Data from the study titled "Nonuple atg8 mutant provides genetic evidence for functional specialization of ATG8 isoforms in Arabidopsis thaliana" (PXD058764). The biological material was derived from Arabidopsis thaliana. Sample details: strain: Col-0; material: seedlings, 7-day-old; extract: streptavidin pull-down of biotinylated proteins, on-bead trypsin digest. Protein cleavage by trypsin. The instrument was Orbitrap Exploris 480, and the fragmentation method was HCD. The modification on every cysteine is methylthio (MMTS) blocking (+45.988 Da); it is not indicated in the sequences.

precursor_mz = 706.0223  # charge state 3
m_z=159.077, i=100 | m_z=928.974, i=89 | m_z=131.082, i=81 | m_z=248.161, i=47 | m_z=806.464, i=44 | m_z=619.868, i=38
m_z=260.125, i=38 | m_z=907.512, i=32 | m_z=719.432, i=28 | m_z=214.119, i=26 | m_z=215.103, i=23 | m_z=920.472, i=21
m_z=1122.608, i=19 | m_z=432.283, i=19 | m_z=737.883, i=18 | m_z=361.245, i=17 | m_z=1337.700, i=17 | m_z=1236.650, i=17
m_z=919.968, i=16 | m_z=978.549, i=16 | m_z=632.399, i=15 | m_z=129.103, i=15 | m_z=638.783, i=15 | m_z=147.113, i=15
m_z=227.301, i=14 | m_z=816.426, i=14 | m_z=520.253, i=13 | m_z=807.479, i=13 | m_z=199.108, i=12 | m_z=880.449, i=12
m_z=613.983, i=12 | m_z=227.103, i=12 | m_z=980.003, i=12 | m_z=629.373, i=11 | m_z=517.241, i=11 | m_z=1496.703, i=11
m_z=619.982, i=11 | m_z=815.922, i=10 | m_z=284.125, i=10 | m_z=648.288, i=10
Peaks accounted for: {"y1": 147.113, "y2": 248.161, "y3": 361.245, "y4": 432.283, "y6": 632.399, "y7": 719.432, "y8": 806.464, "y9": 907.512, "y10": 978.549, "y12": 1122.608, "y13": 1236.650, "y14": 1337.700, "y15++": 737.883, "y17++": 815.922, "y18++": 880.449, "y19++": 928.974, "b2": 159.077, "b3": 260.125, "y1-H2O": 129.103, "y19-H2O++": 919.968, "b11-H2O++": 517.241, "a2": 131.082, "internal-TP": 199.108, "internal-PE": 227.103, "internal-PEG": 284.125, "internal-PEGVH": 520.253, "y17++ iso1": 816.426, "y19-H2O++ iso1": 920.472}
Likeliest peptide: SATPEGVHTNGSATSSSLAITK [0.99]
Monoisotopic mass: 2115.0444 Da; Matched intensity: 79%; Backbone bonds with an ion: 17 of 21; Neutral mass: 2115.045 Da; Specificity: one end was not made by the enzyme